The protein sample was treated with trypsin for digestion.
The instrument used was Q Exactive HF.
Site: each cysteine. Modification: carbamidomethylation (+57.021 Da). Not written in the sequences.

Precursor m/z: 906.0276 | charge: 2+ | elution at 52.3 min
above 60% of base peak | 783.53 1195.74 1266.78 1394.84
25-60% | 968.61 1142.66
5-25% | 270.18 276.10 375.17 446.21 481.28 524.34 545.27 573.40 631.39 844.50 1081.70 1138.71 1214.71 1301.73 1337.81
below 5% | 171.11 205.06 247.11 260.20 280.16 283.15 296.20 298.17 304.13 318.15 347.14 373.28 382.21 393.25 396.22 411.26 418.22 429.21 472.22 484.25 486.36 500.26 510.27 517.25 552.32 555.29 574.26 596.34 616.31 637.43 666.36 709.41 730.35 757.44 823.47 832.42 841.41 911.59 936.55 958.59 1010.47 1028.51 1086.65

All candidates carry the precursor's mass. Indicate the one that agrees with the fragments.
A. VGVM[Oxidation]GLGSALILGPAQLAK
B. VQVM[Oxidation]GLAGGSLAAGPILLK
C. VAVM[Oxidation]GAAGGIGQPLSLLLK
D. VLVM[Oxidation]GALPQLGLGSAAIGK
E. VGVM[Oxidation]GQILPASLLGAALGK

Choice C, VAVM[Oxidation]GAAGGIGQPLSLLLK.

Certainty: 0.99
Peak assignments: y2 (260.20), y3 (373.28), y4 (486.36), y5 (573.40), y7 (783.53), y8 (911.59), y9 (968.61), y10 (1081.70), y11 (1138.71), y12 (1195.74), y13 (1266.78), y14 (1337.81), y15 (1394.84), b2 (171.11), b3 (270.18), b6 (545.27), b7 (616.31), b12 (1028.51), b6-CH4SO (481.28), b7-CH4SO (552.32), b9-CH4SO (666.36), int(M[Oxidation]G) (205.06), int(VM[Oxidation]) (247.11), int(M[Oxidation]GA) (276.10), int(PLS-H2O) (280.16), int(PLS) (298.17), int(VM[Oxidation]G) (304.13), int(AVM[Oxidation]) (318.15), int(AVM[Oxidation]G) (375.17), int(IGQP) (396.22), int(PLSL) (411.26), int(PLSLL) (524.34), int(PLSLLL) (637.43)